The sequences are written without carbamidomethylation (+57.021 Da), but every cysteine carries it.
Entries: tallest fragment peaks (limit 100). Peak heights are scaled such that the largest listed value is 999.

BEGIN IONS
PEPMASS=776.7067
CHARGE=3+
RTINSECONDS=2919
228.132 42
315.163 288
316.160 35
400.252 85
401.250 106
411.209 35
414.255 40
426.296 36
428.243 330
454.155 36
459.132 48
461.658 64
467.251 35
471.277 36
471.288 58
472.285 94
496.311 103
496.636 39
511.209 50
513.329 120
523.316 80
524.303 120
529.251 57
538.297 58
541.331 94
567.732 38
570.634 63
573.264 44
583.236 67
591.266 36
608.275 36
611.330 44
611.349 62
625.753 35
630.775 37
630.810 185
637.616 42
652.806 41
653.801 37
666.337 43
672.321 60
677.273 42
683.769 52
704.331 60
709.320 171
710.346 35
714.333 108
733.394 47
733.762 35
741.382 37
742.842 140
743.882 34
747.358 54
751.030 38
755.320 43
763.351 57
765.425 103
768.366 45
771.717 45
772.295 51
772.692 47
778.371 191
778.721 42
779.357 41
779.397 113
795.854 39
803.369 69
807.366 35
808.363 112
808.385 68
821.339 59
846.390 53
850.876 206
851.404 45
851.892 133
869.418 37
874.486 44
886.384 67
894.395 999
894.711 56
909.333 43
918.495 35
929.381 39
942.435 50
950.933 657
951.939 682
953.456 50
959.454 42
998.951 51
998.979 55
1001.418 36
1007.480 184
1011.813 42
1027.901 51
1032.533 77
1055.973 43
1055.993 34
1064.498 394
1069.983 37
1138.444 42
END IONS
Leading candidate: SLNLLSSEGGSHEHDINFLMK
Estimated probability: 99%
PTMs: none
Formula: C100H158N28O34S
Monoisotopic mass: 2327.1216 Da
Intensity explained: 44%
Measured neutral mass: 2327.098 Da
Fragment assignments:
- 228.132: internal LN
- 315.163: b3
- 400.252: a4
- 428.243: b4
- 523.316: b5-H2O
- 524.303: b5-NH3
- 538.297: y4
- 541.331: b5
- 611.330: b6-NH3
- 714.333: y12²⁺
- 742.842: y13²⁺
- 765.425: y6
- 807.366: y14²⁺
- 850.876: y15²⁺
- 894.395: y16²⁺
- 942.435: y17-NH3²⁺
- 950.933: y17²⁺
- 998.979: y18-NH3²⁺
- 1007.480: y18²⁺
- 1055.993: y19-NH3²⁺
- 1064.498: y19²⁺

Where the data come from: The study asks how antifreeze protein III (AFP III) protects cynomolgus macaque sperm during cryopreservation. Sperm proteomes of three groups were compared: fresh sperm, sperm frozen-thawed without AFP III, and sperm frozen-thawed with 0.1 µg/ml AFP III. Conditions of this sample: organism: Macaca fascicularis; material: sperm. Digestion protease: trypsin. Source instrument: timsTOF Pro.